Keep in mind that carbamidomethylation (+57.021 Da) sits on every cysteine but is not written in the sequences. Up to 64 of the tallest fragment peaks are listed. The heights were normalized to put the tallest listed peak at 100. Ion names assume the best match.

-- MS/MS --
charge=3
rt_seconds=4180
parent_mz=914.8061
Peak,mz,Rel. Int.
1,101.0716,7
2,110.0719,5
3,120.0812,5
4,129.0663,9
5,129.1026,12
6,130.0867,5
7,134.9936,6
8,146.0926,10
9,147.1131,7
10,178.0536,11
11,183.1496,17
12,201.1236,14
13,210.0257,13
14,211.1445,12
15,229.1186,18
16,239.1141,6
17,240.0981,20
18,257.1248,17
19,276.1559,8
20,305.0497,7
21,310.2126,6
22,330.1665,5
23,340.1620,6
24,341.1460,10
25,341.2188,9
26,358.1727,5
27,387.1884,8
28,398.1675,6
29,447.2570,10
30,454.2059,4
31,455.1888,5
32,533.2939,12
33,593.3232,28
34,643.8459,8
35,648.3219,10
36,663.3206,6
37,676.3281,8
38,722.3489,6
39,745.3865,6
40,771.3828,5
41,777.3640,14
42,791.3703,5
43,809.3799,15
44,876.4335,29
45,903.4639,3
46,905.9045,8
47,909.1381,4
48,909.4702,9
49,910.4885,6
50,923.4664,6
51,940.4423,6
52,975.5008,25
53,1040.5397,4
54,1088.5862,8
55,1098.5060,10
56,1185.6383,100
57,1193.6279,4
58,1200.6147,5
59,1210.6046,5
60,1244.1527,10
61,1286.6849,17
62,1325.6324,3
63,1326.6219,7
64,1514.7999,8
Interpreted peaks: 147.1131 = y1 +K; 276.1559 = y2 +E; 533.2939 = y4 +KE; 648.3219 = y5 +D; 777.3640 = y6 +E; 876.4335 = y7 +V; 975.5008 = y8 +V; 1088.5862 = y9 +I; 1185.6383 = y10 +P; 593.3232 = y10++; 1286.6849 = y11 +T; 643.8459 = y11++; 1514.7999 = y13 +DL; 129.1026 = y1-H2O; 130.0867 = y1-NH3; 387.1884 = y3-H2O; 909.1381 = precursor-NH3+++; 183.1496 = int(PI-CO); 201.1236 = int(VE-CO); 211.1445 = int(PI); 229.1186 = int(VE); 310.2126 = int(PIV); 330.1665 = int(DLT); 909.4702 = precursor-NH3+++ isotope
Best candidate: DVEKVEEKSAIDLTPIVVEDKEEK (very likely, 90%)
Bonds covered: 11 of 23 | From protein: Chromodomain-helicase-DNA-binding protein 4 (CHD4, Q14839) | Protein positions: 1640-1663 | Species: Homo sapiens

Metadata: This sample is of Homo sapiens origin. Sample conditions: strain: U2OS; material: cells; method: Q Exactive HF. Fragmentation mode: HCD.